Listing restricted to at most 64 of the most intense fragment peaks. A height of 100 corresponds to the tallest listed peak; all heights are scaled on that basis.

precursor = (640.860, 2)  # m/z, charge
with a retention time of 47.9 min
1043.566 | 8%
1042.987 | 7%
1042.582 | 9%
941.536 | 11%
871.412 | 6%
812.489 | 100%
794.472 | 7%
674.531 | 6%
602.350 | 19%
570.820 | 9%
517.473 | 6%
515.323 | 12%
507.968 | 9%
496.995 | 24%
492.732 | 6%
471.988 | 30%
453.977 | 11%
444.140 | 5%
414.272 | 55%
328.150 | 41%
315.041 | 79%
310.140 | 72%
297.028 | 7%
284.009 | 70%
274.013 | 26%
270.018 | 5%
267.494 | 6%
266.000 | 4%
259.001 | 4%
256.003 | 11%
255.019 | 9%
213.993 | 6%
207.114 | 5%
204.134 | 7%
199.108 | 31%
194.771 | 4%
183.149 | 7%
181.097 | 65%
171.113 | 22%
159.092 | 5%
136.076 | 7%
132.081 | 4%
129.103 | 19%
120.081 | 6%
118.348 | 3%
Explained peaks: 204.134: y2, 414.272: y4, 515.323: y5, 602.350: y6, 812.489: y8, 941.536: y9, 1042.582: y10, 129.103: y1-H2O, 794.472: y8-H2O, 310.140: int PTE-H2O, 328.150: int PTE
Rank 1: [+42.0106]-VPTEPLSTPLGK
Reliability: near certain
Mods: acetylation on the N-terminus
Calculated mass: 1279.7024 Da
Taxon: Homo sapiens
Measured neutral mass: 1279.705 Da

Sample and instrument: The sample was sourced from Homo sapiens. The peptides come from proteins digested with trypsin. The peptide ions were fragmented by HCD.